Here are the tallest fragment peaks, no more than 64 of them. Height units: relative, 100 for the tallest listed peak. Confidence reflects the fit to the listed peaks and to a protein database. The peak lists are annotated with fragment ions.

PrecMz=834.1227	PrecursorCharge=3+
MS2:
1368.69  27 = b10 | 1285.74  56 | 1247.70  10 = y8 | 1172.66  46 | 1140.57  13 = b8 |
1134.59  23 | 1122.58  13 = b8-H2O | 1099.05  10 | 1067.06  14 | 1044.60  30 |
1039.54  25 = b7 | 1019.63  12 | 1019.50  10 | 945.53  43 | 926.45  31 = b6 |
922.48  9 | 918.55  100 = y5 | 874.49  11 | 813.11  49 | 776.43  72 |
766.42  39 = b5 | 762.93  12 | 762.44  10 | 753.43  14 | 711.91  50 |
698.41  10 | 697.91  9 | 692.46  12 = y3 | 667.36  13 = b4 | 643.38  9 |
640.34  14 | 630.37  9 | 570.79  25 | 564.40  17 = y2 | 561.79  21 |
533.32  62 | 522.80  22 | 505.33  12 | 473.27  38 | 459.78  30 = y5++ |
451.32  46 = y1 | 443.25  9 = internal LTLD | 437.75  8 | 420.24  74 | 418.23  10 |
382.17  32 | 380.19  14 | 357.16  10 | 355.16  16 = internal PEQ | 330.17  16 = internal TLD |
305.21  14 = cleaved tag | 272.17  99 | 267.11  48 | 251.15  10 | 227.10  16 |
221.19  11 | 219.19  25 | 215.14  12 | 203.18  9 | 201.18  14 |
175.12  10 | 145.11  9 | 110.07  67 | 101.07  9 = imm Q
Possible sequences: {"(+304.21)-SSTSVC(+57.02)LTLDLTPEQIK(+304.21)": "probable, 90%"}
Mods: an iTRAQ 8-plex tag on the N-terminus, carbamidomethylation on C6 and an iTRAQ 8-plex tag on K17
Calculated monoisotopic mass: 2499.3716 Da
Error: -10.1 ppm
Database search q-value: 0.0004
Order not shown by the fragments: S1-S4, L11-T12, P13-E14

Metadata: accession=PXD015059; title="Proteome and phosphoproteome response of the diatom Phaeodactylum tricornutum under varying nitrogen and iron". The sample under study is from Phaeodactylum tricornutum. Enzyme used for proteolysis: trypsin. Note that the instrument was LTQ Orbitrap Velos.